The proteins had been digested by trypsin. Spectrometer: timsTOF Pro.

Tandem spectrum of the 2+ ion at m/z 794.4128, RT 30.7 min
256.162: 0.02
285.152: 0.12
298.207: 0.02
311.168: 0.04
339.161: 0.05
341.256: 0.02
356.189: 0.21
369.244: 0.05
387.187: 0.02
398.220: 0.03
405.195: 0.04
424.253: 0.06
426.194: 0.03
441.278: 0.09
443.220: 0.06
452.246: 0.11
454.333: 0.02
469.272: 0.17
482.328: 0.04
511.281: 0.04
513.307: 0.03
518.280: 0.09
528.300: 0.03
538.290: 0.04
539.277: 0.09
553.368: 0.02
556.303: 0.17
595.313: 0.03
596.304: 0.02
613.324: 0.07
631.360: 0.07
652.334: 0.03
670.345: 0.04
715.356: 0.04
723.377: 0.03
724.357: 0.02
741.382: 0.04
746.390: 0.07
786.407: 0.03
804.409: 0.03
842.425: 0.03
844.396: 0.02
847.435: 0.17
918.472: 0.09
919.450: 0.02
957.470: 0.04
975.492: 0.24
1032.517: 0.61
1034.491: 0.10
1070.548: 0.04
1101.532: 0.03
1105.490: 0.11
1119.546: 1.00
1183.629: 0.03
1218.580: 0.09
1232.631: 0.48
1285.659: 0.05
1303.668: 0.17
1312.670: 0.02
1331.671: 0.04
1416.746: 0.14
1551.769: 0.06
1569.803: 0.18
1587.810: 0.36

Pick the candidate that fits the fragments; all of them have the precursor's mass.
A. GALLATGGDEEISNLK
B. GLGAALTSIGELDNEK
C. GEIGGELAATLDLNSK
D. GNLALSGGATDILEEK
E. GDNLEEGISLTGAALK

Which one? D, GNLALSGGATDILEEK. Looking at matched b and y ions, we get 0 for A, 1 for B, 0 for C, 25 for D and 0 for E.

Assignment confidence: 99%
Marked peaks: 285.152 -> b3; 339.161 -> b4-NH3; 356.189 -> b4; 387.187 -> y3-H2O; 405.195 -> y3; 441.278 -> a5; 452.246 -> b5-NH3; 469.272 -> b5; 518.280 -> y4; 538.290 -> b6-H2O; 539.277 -> b6-NH3; 556.303 -> b6; 595.313 -> b7-H2O; 596.304 -> b7-NH3; 613.324 -> b7; 631.360 -> y5; 652.334 -> y13²⁺; 670.345 -> b8; 723.377 -> b9-H2O; 724.357 -> b9-NH3; 741.382 -> b9; 746.390 -> y6; 842.425 -> b10; 847.435 -> y7; 918.472 -> y8; 957.470 -> b11; 975.492 -> y9; 1032.517 -> y10; 1070.548 -> b12; 1101.532 -> y11-H2O; 1119.546 -> y11; 1183.629 -> b13; 1232.631 -> y12; 1285.659 -> y13-H2O; 1303.668 -> y13; 1312.670 -> b14; 1416.746 -> y14; 1587.810 -> precursor